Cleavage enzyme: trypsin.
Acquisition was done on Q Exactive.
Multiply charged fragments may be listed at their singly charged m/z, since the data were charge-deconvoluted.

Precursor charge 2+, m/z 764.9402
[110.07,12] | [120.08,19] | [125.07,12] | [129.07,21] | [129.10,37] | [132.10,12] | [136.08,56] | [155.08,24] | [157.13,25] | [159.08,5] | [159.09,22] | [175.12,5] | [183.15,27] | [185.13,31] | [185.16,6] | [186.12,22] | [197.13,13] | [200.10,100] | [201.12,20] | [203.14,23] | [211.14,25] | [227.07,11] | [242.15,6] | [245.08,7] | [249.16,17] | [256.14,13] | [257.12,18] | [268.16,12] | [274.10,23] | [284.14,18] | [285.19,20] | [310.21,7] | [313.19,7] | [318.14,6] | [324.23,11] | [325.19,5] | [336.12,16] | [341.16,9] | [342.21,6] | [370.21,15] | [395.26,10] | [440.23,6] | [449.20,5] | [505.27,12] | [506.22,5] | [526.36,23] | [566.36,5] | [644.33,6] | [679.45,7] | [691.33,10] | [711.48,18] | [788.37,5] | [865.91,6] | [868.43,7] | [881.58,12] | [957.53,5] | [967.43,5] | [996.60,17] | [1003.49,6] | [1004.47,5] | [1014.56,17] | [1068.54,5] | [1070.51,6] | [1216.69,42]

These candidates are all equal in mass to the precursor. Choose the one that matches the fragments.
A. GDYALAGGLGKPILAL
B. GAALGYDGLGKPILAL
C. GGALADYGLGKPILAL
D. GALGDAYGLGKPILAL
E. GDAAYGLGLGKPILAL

Candidate B. For the b and y ions, the match counts are 6 for A, 11 for B, 6 for C, 7 for D and 5 for E.

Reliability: 99%
Fragment annotation: b3 (200.10), immonium Y (136.08), y12 (1216.69), y2-H2O (185.13), y2 (203.14), y5 (526.36), b2 (129.07), a4 (285.19), y7 (711.48), y10 (996.60), internal-GYD (336.12), b5 (370.21), y1 (132.10), y9 (881.58), internal-PIL (324.23), internal-PILA (395.26), b4 (313.19), internal-ALG (242.15), a5 (342.21), internal-LGYD (449.20)